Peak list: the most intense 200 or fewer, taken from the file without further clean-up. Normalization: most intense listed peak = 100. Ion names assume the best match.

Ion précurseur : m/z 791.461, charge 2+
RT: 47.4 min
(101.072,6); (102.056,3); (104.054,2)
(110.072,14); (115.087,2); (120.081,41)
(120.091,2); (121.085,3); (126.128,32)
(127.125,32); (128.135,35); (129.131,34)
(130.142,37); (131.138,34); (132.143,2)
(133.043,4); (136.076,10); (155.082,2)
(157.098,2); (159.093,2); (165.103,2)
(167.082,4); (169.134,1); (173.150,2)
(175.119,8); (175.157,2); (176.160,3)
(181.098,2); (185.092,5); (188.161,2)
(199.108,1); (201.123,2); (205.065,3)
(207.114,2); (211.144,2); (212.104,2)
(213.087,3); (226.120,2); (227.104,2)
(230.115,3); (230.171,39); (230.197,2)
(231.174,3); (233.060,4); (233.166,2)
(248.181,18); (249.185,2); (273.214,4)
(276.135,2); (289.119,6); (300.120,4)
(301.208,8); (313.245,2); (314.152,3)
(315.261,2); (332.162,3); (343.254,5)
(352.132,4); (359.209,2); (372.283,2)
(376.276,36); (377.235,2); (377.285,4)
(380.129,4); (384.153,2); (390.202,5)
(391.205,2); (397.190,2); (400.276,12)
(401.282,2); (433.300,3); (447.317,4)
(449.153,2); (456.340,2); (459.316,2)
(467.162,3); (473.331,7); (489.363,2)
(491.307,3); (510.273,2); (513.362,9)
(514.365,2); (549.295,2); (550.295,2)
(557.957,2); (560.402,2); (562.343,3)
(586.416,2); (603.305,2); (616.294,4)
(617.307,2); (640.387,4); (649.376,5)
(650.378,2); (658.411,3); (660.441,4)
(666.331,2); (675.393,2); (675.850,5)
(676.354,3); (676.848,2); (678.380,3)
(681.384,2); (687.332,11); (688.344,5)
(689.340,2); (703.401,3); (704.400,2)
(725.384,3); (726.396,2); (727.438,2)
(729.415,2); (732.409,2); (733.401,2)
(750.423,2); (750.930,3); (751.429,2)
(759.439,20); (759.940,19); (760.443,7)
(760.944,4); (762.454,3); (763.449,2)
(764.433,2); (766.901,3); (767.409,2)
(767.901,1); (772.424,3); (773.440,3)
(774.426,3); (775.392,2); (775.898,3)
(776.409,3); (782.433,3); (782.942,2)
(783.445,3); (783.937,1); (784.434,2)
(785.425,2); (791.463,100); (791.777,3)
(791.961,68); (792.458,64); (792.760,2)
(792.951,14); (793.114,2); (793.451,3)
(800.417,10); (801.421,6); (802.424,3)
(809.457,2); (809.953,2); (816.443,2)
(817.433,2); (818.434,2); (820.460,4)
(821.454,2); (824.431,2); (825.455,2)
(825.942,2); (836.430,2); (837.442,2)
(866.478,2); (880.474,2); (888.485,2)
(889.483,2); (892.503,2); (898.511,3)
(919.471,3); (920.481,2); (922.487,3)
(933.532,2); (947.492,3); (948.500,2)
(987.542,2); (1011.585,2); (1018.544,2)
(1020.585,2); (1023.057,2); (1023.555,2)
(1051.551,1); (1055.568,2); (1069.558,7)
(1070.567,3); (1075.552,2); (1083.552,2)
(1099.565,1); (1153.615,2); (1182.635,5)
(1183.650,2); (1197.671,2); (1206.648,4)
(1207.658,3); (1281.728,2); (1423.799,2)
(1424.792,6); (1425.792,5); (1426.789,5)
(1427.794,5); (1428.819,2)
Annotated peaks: y1 +K(tmt) 376.276, y2 +D 491.307, y3 +A 562.343, y4 +S 649.376, y5 +L 762.454, y6 +C(cam) 922.487, y7 +F 1069.558, y8 +I 1182.635, y9 +V 1281.728, b1 +(tmt)-A 301.208, b2 +V 400.276, b3 +I 513.362, b4 +F 660.441, b5 +C(cam) 820.460, b6 +L 933.532, b7 +S 1020.585, b9 +AD 1206.648, y7-H2O 1051.551, a1 273.214, a2 372.283, p(2+) 791.463, immonium F 120.081, immonium C(cam) 133.043, intact tag 230.171, tag reporter 126.128, tag reporter 127.125, tag reporter 128.135, tag reporter 129.131, tag reporter 130.142, tag reporter 131.138, immonium F 13C 121.085, tag reporter 13C 132.143, intact tag 13C 231.174, b2 13C 401.282, b3 13C 514.365, y4 13C 650.378, p(2+) 13C 791.961, p(2+) 13C2 792.458, y7 13C 1070.567, b9 13C 1207.658
Sequences that fit:
#1 (tmt)-AVIFC(cam)LSADK(tmt) 0.99
PTMs: a TMT 6/10/11-plex tag on the N-terminus, carbamidomethylation on C5 and a TMT 6/10/11-plex tag on K10; Formula: C66[13C]8H122N14[15N]2O19S; Share of listed intensity explained: 56%; Bonds covered: 9 of 9; Precursor neutral mass: 1580.907 Da; Order taken from the database: none

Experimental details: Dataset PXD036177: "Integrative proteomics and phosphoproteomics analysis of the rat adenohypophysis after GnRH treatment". Biological source: Rattus norvegicus. Experimental condition: material: adenohypophysis; multiplexed conditions: negative control and GnRH (gonadorelin) treated. Enzymatic digestion was performed using trypsin. The spectra come from Q Exactive HF, and fragmentation was by HCD.